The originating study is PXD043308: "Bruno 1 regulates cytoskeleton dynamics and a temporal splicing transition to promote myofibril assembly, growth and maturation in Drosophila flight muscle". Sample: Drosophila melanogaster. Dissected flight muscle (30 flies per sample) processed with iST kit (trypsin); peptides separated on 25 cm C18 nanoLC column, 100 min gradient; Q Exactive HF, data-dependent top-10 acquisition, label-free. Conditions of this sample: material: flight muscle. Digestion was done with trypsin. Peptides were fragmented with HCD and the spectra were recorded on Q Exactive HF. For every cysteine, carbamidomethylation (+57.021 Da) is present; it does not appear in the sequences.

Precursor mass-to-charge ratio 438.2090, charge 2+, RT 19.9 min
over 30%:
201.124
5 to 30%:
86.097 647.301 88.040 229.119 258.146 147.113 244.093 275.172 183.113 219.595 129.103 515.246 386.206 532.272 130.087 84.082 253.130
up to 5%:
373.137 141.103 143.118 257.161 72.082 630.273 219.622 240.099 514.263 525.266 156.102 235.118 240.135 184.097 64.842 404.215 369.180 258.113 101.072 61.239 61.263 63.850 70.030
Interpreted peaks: K-17 immonium = 84.082, L/I immonium = 86.097, a1 = 88.040, Q immonium = 101.072, y1-18 = 129.103, y1-17 = 130.087, y1 = 147.113, a2 = 201.124, b2 = 229.119, int(DQ) = 244.093, y2-18 = 257.161, y2-17 = 258.146, y2 = 275.172, int(DQE) = 373.137, y3-18 = 386.206, y3 = 404.215, y4-18 = 514.263, y4-17 = 515.246, y4 = 532.272, y5-17 = 630.273, y5 = 647.301
Best match: DLDQEQK
Certainty: 98%
Modified residues: none | Monoisotopic mass: 874.4032 Da | Mass error: +0.3 ppm | Bond coverage: 5 of 6 | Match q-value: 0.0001 | Precursor neutral mass: 874.403 Da